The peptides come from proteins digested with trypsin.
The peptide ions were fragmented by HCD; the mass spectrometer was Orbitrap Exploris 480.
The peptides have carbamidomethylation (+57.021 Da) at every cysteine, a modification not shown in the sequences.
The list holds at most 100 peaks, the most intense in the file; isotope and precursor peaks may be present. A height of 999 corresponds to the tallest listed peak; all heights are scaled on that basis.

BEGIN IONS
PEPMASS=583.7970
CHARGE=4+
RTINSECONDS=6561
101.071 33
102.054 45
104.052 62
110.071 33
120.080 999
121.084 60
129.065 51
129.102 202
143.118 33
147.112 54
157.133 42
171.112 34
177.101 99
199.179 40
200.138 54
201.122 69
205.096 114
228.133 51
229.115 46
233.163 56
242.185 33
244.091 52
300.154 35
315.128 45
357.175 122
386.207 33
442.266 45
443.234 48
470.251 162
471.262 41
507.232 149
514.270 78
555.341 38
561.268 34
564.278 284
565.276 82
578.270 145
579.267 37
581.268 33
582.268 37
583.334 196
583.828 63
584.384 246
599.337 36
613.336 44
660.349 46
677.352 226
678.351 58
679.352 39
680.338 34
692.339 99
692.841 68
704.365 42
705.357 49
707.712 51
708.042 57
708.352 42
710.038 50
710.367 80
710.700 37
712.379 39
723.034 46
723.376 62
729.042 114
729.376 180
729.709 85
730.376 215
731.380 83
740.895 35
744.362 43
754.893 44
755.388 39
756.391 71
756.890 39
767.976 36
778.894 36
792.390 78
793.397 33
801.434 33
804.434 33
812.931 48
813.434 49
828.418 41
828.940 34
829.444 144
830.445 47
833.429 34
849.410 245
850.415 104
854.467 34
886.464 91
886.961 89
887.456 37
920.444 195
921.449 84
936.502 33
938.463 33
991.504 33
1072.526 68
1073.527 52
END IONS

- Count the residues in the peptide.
  24 residues long.

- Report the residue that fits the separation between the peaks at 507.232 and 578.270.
  The step is 71.038; alanine (A) has residue mass 71.037 and matches it.

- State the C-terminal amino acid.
  Arginine, symbol R.

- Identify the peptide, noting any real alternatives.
  FGGAEVFIKPASHGTGVVAGGAM(+15.99)R (confidence 90%)

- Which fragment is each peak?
  507.232 = y5; 578.270 = y6; 833.429 = y9; 991.504 = y11; 692.339 = y15²⁺; 756.391 = y16²⁺; 812.931 = y17²⁺; 886.464 = y18²⁺; 710.038 = y22³⁺; 729.042 = y23³⁺; 205.096 = b2; 561.268 = b6; 778.894 = b16²⁺; 828.418 = b17²⁺; 443.234 = y5-CH4SO; 514.270 = y6-CH4SO; 854.467 = y18-CH4SO²⁺; 177.101 = a2; 228.133 = internal-VAG; 300.154 = internal-AEV; 315.128 = internal-GGAE; 357.175 = internal-GAEV; 102.054 = immonium E; 104.052 = immonium M; 110.071 = immonium H; 120.080 = immonium F; 121.084 = immonium F 13C; 692.841 = y15²⁺ 13C; 710.367 = y22³⁺ 13C; 710.700 = y22³⁺ 13C2; 729.376 = y23³⁺ 13C; 729.709 = y23³⁺ 13C2; 756.890 = y16²⁺ 13C; 813.434 = y17²⁺ 13C; 886.961 = y18²⁺ 13C; 887.456 = y18²⁺ 13C2
Probable co-eluting peptide: IKVEEMVAGDIGCTVK/3 at m/z 583.63, with 147.112 = y1; 242.185 = b2; 564.278 = y5; 599.337 = b5; 730.376 = b6; 792.390 = y7; 829.444 = b7; 849.410 = y8; 920.444 = y9; 1072.526 = b10